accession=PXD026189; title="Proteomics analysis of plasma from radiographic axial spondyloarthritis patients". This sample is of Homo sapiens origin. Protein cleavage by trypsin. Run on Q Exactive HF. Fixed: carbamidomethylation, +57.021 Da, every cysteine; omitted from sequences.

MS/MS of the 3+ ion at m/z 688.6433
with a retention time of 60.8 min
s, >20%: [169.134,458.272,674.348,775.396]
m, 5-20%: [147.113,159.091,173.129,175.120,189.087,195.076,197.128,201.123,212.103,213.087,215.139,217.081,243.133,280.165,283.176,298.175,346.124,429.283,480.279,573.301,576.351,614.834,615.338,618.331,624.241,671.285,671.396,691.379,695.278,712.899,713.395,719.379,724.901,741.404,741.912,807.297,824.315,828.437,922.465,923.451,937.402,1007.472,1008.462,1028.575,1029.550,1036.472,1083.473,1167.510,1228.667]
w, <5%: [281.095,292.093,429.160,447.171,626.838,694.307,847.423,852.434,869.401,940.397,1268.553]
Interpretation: not identified